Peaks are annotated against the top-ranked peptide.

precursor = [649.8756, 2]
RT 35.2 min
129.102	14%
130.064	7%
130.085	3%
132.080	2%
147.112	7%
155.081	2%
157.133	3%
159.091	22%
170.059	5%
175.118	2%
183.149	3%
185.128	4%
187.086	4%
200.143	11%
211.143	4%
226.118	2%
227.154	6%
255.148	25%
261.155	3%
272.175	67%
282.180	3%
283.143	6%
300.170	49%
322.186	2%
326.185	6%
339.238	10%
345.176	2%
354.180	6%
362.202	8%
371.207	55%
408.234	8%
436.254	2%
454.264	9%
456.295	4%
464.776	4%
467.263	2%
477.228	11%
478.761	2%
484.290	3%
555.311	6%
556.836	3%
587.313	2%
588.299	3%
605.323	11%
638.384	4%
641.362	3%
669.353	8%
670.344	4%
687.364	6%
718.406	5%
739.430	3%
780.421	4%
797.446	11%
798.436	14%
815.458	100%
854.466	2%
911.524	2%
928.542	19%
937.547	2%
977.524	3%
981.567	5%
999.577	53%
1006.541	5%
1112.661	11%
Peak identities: 129.102: y1-H2O, 130.085: y1-NH3, 147.112: y1, 157.133: internal LA-CO, 159.091: immonium W, 183.149: internal LP-CO, 185.128: internal LA, 211.143: internal LP, 261.155: y2, 272.175: a2, 282.180: internal ALP, 300.170: b2, 339.238: internal PLK, 345.176: y3-NH3, 362.202: y3, 371.207: b3, 408.234: y7 2+, 454.264: internal PLKD, 456.295: a4, 464.776: y8 2+, 477.228: y4, 484.290: b4, 555.311: internal PLKDT, 556.836: y10 2+, 587.313: y5-H2O, 588.299: y5-NH3, 605.323: y5, 641.362: prec-NH3 2+, 669.353: internal PLKDTN, 718.406: y6, 797.446: y7-H2O, 798.436: y7-NH3, 815.458: y7, 911.524: y8-NH3, 928.542: y8, 937.547: b8, 981.567: y9-H2O, 999.577: y9, 1112.661: y10
Call: WLALPLKDTNK
Assignment confidence: 99%
Formula: C61H99N15O16
Share of listed intensity explained: 82%
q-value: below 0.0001
Protein: DNA mismatch repair protein MutS (mutS, A5FJ63)
Position in protein: 310-320
Organism: Flavobacterium johnsoniae

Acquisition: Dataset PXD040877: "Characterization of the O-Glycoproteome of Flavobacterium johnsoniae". The sample was sourced from Flavobacterium johnsoniae UW101. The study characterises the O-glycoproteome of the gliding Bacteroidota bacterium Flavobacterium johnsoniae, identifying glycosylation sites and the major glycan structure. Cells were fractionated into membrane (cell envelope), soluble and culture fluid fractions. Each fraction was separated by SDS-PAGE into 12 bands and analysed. Conditions of this sample: strain: UW101; extract: SDS-PAGE gel bands, trypsin digest. Digestion protease: trypsin. The mass spectrometer was Orbitrap Fusion Lumos.